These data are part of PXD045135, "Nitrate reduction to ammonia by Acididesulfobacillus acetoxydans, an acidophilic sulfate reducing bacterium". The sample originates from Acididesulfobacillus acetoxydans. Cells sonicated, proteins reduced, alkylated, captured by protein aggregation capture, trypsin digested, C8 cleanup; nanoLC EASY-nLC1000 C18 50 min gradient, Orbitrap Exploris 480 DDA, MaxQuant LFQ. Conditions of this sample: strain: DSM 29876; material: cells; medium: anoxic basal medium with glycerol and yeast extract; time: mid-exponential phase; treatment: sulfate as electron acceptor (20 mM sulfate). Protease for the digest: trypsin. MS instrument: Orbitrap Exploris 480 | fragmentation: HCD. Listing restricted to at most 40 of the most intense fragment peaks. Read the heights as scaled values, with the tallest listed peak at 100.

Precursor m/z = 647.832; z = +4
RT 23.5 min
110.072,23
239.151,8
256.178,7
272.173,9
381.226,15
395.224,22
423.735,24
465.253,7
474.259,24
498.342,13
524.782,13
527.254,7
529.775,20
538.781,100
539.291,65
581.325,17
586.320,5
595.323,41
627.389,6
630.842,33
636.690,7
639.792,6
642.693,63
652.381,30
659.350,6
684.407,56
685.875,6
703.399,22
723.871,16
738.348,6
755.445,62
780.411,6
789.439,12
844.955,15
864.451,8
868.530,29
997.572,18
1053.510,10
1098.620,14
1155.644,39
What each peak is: none
Candidate: LAPDGRTEPVAAAAGWANGANPDPAAK
Assignment confidence: about even, 45%
Other possibilities: PILLTFDDGYADNYYAAWPILR as its M+1 isotope - less likely, 20%; none of these - less likely, 35%
Probable co-eluting peptide: VRPADLHGTEIAGEIIPR [z=3] - b2 256.18 | y2 272.17 | y4 498.34 | b5 539.29 | b6 652.38 | y6 684.41 | y7 755.45 | b7 789.44 | y8 868.53 | y9 997.57 | y10 1098.62 | y11 1155.64